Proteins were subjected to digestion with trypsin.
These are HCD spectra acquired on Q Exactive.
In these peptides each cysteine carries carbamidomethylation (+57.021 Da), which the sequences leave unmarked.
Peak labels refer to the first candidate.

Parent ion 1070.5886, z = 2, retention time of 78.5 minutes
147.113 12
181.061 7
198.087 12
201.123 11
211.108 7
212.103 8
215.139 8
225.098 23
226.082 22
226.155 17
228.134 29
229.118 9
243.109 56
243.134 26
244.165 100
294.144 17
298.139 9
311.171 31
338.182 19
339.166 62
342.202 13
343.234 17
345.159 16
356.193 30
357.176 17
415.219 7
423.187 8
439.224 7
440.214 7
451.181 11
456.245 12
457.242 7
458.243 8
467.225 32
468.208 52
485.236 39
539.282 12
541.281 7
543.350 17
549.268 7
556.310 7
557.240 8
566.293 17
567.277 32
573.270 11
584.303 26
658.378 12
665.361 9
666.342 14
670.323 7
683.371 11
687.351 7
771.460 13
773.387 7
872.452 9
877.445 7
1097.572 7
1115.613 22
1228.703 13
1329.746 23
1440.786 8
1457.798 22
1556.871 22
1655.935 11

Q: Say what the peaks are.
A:
147.11: y(1) +K
244.17: y(2) +P
343.23: y(3) +V
543.35: y(5) +SL
658.38: y(6) +D
771.46: y(7) +L
1115.61: y(10) +CAI
1228.70: y(11) +I
1329.75: y(12) +T
1457.80: y(13) +Q
1556.87: y(14) +V
1655.94: y(15) +V
243.11: b(2) +QN
356.19: b(3) +L
485.24: b(4) +E
584.30: b(5) +V
683.37: b(6) +V
226.16: y(2)-H2O
1440.79: y(13)-NH3
225.10: b(2)-H2O
226.08: b(2)-NH3
338.18: b(3)-H2O
339.17: b(3)-NH3
467.23: b(4)-H2O
468.21: b(4)-NH3
566.29: b(5)-H2O
567.28: b(5)-NH3
665.36: b(6)-H2O
666.34: b(6)-NH3
457.24: a(4)
556.31: a(5)
201.12: internal SL
211.11: internal EV-H2O
215.14: internal TI
228.13: internal NL
229.12: internal EV
243.13: internal LE
342.20: internal LEV
345.16: internal ICA
357.18: internal NLE
415.22: internal DSLV
456.25: internal NLEV
458.24: internal ICAI

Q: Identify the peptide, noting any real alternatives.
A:
1) QNLEVVQTICAILDSLVPK | 99%

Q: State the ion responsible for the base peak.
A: Peak m/z 244.165 -> y(2): the last 2 residues (PK), charge 1+.

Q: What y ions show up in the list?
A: y1, y2, y3, y5, y6, y7, y10, y11, y12, y13, y14 and y15.

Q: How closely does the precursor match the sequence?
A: Referenced to the computed m/z of 1070.5877, the error is +0.8 ppm.